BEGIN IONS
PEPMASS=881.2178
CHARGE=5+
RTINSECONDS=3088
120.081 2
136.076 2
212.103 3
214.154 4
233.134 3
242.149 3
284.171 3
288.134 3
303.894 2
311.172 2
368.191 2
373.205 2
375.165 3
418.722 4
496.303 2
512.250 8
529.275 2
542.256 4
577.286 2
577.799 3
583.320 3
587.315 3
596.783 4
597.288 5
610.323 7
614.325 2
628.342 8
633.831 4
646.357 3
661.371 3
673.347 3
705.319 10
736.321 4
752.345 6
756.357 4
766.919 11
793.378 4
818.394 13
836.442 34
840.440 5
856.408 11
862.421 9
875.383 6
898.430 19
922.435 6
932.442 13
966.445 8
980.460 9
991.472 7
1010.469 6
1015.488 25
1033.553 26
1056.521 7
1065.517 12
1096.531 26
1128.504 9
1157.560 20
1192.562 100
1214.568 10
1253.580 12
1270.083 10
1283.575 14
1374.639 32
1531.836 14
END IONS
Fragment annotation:
120.081: imm F
136.076: imm Y
214.154: a2
242.149: b2
284.171: y2
311.172: internal VPN
368.191: internal PNVG
375.165: internal PYN
529.275: b5-H2O
542.256: y4
596.783: y9 2+
614.325: internal PNVGVF
628.342: b6-H2O
646.357: b6
705.319: y5
818.394: y6
932.442: y7
1157.560: b31 3+
1192.562: y9
1214.568: y20 2+
1270.083: y21-NH3 2+
Candidates, best first: {"QIFGTVPNVGVFDTAYHQTMPAHAFM(ox)YGLPYNLYEEHK": "45%", "QIFGTVPNVGVFDTAYHQTM(ox)PAHAFMYGLPYNLYEEHK": "45%"}
Too few site-determining ions to place the modification firmly.
Neutral mass: 4401.053 Da

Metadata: Sample origin: Polytomella sp. SAG 198.80. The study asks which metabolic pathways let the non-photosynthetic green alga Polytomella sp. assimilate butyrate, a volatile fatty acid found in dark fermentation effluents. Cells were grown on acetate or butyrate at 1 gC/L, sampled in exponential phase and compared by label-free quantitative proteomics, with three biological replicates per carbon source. Conditions of this sample: strain: SAG 198.80; material: cells; medium: HBP medium with butyrate (1 gC/L); time: exponential growth phase. Protease used: trypsin. The instrument used was Q Exactive HF.